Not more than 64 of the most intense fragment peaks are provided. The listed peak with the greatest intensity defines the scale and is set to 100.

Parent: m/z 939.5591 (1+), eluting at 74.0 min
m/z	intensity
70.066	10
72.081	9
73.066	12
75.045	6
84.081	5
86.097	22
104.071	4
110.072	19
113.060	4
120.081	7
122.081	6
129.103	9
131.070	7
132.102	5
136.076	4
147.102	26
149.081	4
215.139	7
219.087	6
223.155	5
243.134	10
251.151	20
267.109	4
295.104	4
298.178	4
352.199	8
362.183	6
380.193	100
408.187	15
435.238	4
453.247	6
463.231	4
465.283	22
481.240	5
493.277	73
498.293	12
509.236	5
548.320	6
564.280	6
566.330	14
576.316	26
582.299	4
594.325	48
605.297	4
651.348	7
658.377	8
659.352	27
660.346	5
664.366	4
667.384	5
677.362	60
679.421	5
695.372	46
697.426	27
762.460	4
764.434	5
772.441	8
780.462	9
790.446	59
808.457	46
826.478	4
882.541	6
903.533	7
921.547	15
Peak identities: 86.097 immonium L/I | 110.072 immonium H | 132.102 y1 | 215.139 a2 | 223.155 internal HL-CO | 243.134 b2 | 251.151 internal HL | 267.109 internal EH | 352.199 a3 | 380.193 b3 | 453.247 internal HLTT | 465.283 a4 | 481.240 internal EHLT | 493.277 b4 | 566.330 a5 | 576.316 b5-H2O | 594.325 b5 | 677.362 b6-H2O | 695.372 b6 | 697.426 y6 | 780.462 a7 | 790.446 b7-H2O | 808.457 b7 | 921.547 precursor-H2O
Peptide call: IEHLTTLL (prob. 0.90)
Formula: C43H74N10O13 | Monoisotopic mass: 938.5437 Da | Mass error: +8.7 ppm | Protein: E3 ubiquitin-protein ligase HUWE1 (HUWE1, Q7Z6Z7) | Protein positions: 116-123 | Precursor neutral mass: 938.552 Da | Order taken from the database: I1-E2

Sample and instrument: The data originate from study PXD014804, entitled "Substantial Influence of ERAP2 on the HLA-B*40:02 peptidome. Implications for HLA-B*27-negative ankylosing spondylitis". The sample was sourced from Homo sapiens. Sample details: strain: HMy2.C1R transfected with HLA-B*40:02; material: B lymphoblastoid cells; extract: HLA class I-bound peptides (W6/32 immunoaffinity, acid elution). The workflow contained no protease digestion step. These are HCD spectra acquired on Q Exactive.